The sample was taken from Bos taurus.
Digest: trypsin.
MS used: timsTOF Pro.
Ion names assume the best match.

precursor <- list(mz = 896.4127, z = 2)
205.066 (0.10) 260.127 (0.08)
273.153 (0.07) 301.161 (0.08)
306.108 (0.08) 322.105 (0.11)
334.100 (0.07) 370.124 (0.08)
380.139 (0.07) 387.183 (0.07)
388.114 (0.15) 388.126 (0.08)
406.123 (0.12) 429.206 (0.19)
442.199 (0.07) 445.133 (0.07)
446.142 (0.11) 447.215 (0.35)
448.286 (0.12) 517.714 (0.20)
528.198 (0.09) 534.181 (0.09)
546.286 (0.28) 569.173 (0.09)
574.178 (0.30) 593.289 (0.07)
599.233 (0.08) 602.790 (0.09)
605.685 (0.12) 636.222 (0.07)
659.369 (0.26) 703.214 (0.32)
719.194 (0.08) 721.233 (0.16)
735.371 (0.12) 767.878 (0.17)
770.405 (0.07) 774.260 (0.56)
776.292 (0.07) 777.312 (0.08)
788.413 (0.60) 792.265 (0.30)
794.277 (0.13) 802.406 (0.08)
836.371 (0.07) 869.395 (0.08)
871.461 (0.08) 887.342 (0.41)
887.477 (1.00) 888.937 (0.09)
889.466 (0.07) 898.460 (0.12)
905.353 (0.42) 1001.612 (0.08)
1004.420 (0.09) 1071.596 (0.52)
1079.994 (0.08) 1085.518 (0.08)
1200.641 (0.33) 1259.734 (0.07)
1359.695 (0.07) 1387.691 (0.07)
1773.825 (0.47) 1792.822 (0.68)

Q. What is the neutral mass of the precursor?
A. Neutral mass = 2 × (m/z − 1.00728) = 1790.811 Da.

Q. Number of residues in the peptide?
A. 16 amino acid residues.

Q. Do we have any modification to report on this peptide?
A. Yes, modified as follows: oxidation on M3.

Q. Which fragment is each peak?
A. 887.477 = y8; 788.413 = y7; 774.260 = b7-H2O; 1071.596 = y10; 905.353 = b8; 887.342 = b8-H2O; 447.215 = y4; 1200.641 = y11; 703.214 = b6-H2O; 574.178 = b5-H2O; 792.265 = b7; 546.286 = y5; 659.369 = y6; 429.206 = y4-H2O; 721.233 = b6; 388.114 = b3-H2O; 406.123 = b3; 1004.420 = b9; 770.405 = y7-H2O; 445.133 = b4-H2O

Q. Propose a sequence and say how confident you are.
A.
1. EEM[+15.9949]GEEAIVELVENGK | secure, 99%

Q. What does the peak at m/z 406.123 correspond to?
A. At m/z 406.123: b3, corresponding to the first 3 residues (EEM), charge 1+.